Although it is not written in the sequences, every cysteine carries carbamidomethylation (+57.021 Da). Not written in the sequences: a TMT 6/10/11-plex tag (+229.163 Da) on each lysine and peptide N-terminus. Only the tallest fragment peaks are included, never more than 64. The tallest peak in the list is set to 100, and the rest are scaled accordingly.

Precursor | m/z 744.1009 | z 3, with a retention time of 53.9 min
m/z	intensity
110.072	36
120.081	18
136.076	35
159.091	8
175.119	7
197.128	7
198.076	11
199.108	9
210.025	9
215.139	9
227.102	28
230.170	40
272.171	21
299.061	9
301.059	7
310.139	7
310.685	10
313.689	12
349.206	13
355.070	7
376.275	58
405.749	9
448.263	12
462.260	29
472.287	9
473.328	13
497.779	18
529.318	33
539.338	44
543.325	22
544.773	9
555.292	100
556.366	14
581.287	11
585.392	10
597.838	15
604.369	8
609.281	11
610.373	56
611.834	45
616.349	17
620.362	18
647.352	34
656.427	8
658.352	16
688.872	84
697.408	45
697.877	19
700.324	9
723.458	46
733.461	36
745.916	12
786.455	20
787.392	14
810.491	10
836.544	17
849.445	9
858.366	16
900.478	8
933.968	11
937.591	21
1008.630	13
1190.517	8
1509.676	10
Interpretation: IGTDLGHADLATLLAYK
Match confidence: 0.99
Mods: only the fixed ones | Calculated monoisotopic mass: 2229.2775 Da | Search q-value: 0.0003 | Observed mass: 2229.281 Da
Peak labels: 376.28 = y1 | 539.34 = y2 | 610.37 = y3 | 723.46 = y4 | 836.54 = y5 | 937.59 = y6 | 1008.63 = y7 | 616.35 = b4 | 786.46 = b6 | 462.26 = b7 2+ | 497.78 = b8 2+ | 555.29 = b9 2+ | 611.83 = b10 2+ | 647.35 = b11 2+ | 697.88 = b12 2+ | 688.87 = b12-H2O 2+ | 473.33 = a3 | 197.13 = internal TL-H2O | 215.14 = internal TL | 110.07 = immonium H | 136.08 = immonium Y | 230.17 = cleaved tag

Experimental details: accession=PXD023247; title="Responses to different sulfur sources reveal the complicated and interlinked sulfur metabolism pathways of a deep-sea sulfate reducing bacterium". Sample origin: Oceanidesulfovibrio marinus. Experimental condition: run type: fraction series; strain: CS1; material: cells. The enzyme used for digestion was trypsin. Tandem mass spectra were obtained on Q Exactive Plus by means of HCD fragmentation.